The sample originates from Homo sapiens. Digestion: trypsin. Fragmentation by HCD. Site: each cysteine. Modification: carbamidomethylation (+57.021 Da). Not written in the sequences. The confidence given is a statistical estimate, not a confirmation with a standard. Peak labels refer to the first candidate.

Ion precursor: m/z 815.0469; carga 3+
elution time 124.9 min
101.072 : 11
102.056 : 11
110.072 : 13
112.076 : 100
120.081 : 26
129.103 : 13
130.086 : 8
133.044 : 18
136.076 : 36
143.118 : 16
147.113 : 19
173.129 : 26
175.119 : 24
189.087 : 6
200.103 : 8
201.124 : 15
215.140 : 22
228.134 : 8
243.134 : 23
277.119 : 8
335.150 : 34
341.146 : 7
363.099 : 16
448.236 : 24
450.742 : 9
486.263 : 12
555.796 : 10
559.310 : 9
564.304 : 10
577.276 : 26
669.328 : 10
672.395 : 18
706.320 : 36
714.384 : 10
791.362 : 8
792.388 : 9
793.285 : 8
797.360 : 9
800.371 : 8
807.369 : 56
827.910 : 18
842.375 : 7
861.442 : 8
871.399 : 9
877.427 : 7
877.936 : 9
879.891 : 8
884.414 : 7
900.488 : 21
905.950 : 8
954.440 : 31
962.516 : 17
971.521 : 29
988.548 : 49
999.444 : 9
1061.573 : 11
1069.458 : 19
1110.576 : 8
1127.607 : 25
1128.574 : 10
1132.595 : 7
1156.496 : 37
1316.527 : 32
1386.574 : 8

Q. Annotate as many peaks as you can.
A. y1+ = 175.119, y2+ = 335.150, y3+ = 448.236, y4+ = 577.276, y5+ = 706.320, y6+ = 807.369, y7+ = 954.440, y8+ = 1069.458, y9+ = 1156.496, y10+ = 1316.527, b2+ = 243.134, b11+ = 1127.607, b11++ = 564.304, b11-NH3+ = 1110.576, b11-NH3++ = 555.796, a1+ = 102.056, a2+ = 215.140, int(LGG) = 228.134, int(CSD) = 363.099, imm F = 120.081, imm C(cam) = 133.044

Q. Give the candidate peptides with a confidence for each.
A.
1. [+42.0106]-SLTKDLGGNAKCSDFTEEICR 90%
2. SLTKDLGGNAK[+42.0106]CSDFTEEICR 5%

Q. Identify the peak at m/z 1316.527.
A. m/z 1316.527 = y10+; the last 10 residues (CSDFTEEICR), charge 1+.

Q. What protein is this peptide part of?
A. Isocitrate dehydrogenase [NAD] subunit alpha, mitochondrial (IDH3A, P50213), residues 340 to 360.

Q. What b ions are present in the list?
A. b2 and b11.

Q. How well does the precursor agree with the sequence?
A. theoretical_mz=815.0458; error=+1.4 ppm.